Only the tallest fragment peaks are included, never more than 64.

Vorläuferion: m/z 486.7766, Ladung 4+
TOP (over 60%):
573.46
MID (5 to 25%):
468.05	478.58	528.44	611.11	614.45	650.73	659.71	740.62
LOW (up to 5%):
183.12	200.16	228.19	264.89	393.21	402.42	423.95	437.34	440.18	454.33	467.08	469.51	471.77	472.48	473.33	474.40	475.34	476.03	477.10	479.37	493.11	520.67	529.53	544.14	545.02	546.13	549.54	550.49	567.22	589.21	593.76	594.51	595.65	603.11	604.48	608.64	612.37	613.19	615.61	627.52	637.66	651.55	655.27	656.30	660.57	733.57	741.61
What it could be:
1. NLSALHPLNPFLVPHFK, 99%
Monoisotopic mass: 1943.0781 Da | Cleavages seen: 5 of 16 | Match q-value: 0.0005 | Residues the ladder does not order: N1-L2, S3-P7, L8-F11, P14-K17
Peak annotations: {"573.46": "y(15)+++", "528.44": "y(4)", "659.71": "b(12)++", "740.62": "y(6)", "603.11": "b(11)++", "228.19": "b(2)", "627.52": "y(5)", "733.57": "b(7)", "741.61": "y(6) iso1"}

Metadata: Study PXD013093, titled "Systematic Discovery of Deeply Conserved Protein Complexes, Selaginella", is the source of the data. Sample organism: Selaginella moellendorffii. Sample details: run type: fraction series; material: green tissue; extract: native protein extract, size exclusion chromatography; fraction: SEC fraction 23. Digested with trypsin. For these measurements the instrument was Orbitrap Fusion Lumos. Fragment masses are of low resolution, good to about 0.5 m/z.